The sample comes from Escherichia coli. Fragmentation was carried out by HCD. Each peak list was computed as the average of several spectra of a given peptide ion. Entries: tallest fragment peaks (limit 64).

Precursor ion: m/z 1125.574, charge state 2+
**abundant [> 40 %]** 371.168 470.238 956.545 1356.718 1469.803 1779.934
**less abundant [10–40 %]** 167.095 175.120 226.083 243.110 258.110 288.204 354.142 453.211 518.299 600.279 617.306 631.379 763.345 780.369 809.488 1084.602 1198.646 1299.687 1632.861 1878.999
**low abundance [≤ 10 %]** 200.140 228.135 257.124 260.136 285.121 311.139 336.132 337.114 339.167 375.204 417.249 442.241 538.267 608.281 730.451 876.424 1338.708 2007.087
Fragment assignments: y(12) at 1356.718; y(13) at 1469.803; y(15) at 1779.934; y(8) at 956.545; int(NQ) at 243.110; y(14) at 1632.861; y(5) at 631.379; b(3)-H2O at 354.142; y(11) at 1299.687; y(10) at 1198.646; y(1) at 175.120; y(16) at 1878.999; y(2) at 288.204; b(2)-H2O at 226.083; b(4)-H2O at 453.211; b(5)-H2O at 600.279; y(4) at 518.299; b(6)-H2O at 763.345; y(9) at 1084.602; int(QV) at 228.135; y(6) at 730.451; int(QQ) at 257.124; b(7)-H2O at 876.424; int(QVF) at 375.204; int(QV-CO) at 200.140; y(12)-H2O at 1338.708; y(3) at 417.249; int(QVFY) at 538.267; int(FY) at 311.139
Suggested sequence: N(+0.98)QQVFYIGTNQPEVLTEIR
Estimated probability: 0.95
Chemical formula: C100H156N26O33
Calculated monoisotopic mass: 2249.1328 Da
Bond coverage: 15 of 18
Protein match: Quinone-dependent D-lactate dehydrogenase (dld, P06149)
Location: 275-293